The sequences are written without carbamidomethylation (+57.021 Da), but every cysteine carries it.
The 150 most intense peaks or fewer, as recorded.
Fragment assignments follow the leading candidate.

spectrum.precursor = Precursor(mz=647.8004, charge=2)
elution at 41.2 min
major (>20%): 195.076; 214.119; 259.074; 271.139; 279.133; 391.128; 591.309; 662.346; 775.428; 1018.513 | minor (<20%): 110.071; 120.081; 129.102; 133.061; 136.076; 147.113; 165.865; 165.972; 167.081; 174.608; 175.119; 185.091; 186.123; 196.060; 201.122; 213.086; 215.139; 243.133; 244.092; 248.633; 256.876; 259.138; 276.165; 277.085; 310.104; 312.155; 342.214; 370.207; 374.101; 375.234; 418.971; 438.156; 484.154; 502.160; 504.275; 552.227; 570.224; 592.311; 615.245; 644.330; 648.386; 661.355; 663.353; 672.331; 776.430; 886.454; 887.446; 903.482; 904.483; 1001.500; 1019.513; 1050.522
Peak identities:
* 175.119 = y1
* 276.165 = y2
* 375.234 = y3
* 504.275 = y4
* 591.309 = y5
* 662.346 = y6
* 775.428 = y7
* 903.482 = y8
* 1018.513 = y9
* 277.085 = b2
* 259.138 = y2-NH3
* 644.330 = y6-H2O
* 886.454 = y8-NH3
* 213.086 = b2-CH4SO
* 259.074 = b2-H2O
* 374.101 = b3-H2O
* 502.160 = b4-H2O
* 615.245 = b5-H2O
* 201.122 = int(VT)
* 244.092 = int(DQ)
* 391.128 = int(M(+15.99)DQ)
* 592.311 = y5 M+1
* 663.353 = y6 M+1
* 776.430 = y7 M+1
* 904.483 = y8 M+1
* 1019.513 = y9 M+1
Best hit: EM(+15.99)DQLASEVTR
ID confidence: 0.99
Competing matches: none in contention
Modifications: oxidation on M2
Matched intensity: 59%
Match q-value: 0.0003
Order not fixed by the main ion series: E1-M2

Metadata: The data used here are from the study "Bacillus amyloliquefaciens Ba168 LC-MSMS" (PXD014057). The sample was sourced from Bacillus amyloliquefaciens. Experimental condition: strain: Ba168 (CGMCC 6462); material: culture supernatant proteins; medium: inorganic nitrogen medium (glucose, ammonium sulfate); time: 72 h; extract: ammonium sulfate precipitate, tryptic digest. Digestion: trypsin. MS used: Q Exactive.